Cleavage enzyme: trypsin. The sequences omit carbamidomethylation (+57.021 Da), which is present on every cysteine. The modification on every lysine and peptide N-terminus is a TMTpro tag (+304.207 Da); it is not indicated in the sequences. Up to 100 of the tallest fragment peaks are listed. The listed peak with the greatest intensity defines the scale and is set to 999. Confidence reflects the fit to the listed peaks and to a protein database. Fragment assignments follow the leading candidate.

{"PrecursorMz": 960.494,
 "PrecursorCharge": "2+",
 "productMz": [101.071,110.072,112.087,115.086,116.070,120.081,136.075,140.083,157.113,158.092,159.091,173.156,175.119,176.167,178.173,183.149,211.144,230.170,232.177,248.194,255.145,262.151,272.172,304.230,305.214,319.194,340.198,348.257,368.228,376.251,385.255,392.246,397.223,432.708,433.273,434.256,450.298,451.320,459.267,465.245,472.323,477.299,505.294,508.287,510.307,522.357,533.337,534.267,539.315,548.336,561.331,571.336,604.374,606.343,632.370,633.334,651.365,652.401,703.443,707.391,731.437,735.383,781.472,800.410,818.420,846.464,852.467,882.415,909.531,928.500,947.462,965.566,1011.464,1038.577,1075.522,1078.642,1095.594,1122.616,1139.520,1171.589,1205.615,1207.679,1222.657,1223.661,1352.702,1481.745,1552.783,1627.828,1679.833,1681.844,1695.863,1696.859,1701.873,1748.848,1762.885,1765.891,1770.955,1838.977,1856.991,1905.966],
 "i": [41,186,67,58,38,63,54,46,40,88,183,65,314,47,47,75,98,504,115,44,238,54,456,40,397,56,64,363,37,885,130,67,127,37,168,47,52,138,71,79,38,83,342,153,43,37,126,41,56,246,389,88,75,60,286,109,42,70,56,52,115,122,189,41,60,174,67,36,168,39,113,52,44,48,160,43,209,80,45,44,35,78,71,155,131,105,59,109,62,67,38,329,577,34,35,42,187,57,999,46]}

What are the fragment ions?
Imm-Q	101.071
Imm-R-NH3	112.087
y1-NH3	158.092
Imm-W	159.091
y1	175.119
y2-NH3	255.145
y2	272.172
whole tag	305.214
a1	348.257
y3-NH3	368.228
b1	376.251
y3	385.255
int(PLW)	397.223
a2	477.299
b2	505.294
int(PLWI)	510.307
y4	571.336
a3	606.343
a4	707.391
b4	735.383
y6	781.472
b5-CH4SO	818.420
b5	882.415
y7	909.531
prec-CH4SO^2	928.500
b6-CH4SO	947.462
b6	1011.464
y8	1038.577
b7-CH4SO	1075.522
b7	1139.520
y10-CH4SO	1222.657

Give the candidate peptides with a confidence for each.
AEETM[Oxidation]EQPLWIPR, 98%

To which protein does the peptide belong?
Platelet-activating factor acetylhydrolase 2, cytoplasmic (PAFAH2, Q99487), residues 43 to 55.

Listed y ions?
y1, y2, y3, y4, y6, y7 and y8.

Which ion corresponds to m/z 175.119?
m/z 175.119, ion y1, the last residue (R), charge 1+.

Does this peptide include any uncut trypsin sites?
None.